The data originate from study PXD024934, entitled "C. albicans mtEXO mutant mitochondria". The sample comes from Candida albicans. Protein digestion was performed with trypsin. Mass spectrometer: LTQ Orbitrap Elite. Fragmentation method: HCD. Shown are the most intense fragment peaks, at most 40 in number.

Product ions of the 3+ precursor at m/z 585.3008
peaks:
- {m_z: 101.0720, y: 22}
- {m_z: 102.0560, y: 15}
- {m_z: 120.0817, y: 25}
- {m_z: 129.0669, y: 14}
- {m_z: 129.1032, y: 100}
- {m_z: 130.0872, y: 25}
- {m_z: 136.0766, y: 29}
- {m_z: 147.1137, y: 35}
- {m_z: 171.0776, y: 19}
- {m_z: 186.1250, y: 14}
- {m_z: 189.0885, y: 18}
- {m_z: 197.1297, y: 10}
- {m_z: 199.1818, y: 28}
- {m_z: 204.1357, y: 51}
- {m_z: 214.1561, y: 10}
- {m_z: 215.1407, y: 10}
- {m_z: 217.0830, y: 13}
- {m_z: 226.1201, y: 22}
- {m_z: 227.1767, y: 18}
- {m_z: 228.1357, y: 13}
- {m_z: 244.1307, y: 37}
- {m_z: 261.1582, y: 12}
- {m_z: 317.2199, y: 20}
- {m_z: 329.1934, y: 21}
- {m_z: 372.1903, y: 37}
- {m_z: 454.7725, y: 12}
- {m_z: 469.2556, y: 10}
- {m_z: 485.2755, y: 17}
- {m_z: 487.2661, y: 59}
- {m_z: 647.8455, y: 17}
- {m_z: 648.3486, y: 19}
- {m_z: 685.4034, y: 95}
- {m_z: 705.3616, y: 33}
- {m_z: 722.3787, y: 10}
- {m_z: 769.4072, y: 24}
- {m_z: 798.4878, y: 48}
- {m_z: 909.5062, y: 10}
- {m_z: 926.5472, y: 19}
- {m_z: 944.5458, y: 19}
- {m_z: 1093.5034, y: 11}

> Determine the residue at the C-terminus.
The residue is lysine (K).

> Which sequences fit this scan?
TDKDGRPVYFEELGK - very high, 99%

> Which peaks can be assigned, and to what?
imm E = 102.0560 | imm F = 120.0817 | y1-18 = 129.1032 | y1-17 = 130.0872 | imm Y = 136.0766 | y1 = 147.1137 | y2-18 = 186.1250 | a2 = 189.0885 | y2 = 204.1357 | b2 = 217.0830 | y3 = 317.2199 | y11^2 = 647.8455 | y11^2 iso1 = 648.3486 | y12^2 = 705.3616 | y6 = 722.3787 | y13^2 = 769.4072
Likely interfering peptide: SGVQIVVGTPGR (2+), giving b3 = 244.1307 | y3 = 329.1934 | b4 = 372.1903 | b5 = 485.2755 | y5 = 487.2661 | y7 = 685.4034 | y8 = 798.4878 | y9 = 926.5472